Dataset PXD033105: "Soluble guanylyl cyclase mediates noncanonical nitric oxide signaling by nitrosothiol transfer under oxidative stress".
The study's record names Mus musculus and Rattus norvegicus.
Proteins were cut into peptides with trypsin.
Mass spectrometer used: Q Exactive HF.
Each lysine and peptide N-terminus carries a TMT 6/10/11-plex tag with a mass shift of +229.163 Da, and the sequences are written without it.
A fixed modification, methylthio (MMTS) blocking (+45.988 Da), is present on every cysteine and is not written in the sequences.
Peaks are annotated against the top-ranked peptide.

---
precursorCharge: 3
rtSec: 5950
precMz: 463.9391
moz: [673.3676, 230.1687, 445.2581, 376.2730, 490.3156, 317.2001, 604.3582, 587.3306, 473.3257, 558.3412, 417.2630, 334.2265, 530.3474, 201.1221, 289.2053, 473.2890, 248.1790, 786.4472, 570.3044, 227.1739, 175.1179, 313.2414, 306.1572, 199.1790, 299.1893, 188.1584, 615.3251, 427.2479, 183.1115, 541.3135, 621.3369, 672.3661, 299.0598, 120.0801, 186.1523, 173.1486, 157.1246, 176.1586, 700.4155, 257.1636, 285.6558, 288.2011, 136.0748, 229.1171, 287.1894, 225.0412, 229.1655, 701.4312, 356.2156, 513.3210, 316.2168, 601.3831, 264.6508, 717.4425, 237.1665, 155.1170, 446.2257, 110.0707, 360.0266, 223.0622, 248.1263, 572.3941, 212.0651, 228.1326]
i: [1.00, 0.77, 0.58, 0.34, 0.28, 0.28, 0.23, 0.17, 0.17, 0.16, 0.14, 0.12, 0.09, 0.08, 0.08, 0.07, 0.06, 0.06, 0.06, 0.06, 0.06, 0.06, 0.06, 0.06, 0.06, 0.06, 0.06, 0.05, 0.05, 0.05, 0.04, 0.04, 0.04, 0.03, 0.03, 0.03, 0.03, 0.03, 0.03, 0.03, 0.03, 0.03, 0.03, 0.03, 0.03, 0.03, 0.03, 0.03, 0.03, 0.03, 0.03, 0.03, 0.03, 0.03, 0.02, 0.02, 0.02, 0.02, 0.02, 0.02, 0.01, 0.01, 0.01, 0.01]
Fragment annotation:
- b4, 673.37
- intact tag, 230.17
- b2, 445.26
- y1, 376.27
- y2, 490.32
- b1, 317.20
- y3, 604.36
- y3-NH3, 587.33
- b3, 558.34
- a2, 417.26
- a3, 530.35
- internal LD-CO, 201.12
- a1, 289.21
- y2-NH3, 473.29
- b5, 786.45
- b2-H2O, 427.25
- b3-NH3, 541.31
- y4-NH3, 700.42
- internal LD, 229.12
- y4, 717.44
- internal IN, 228.13
First choice: SQLDINNK
Certainty: 99%
Monoisotopic mass: 1388.8029 Da
Precursor mass error: -5.4 ppm
Matched intensity: 72%
Measured neutral mass: 1388.795 Da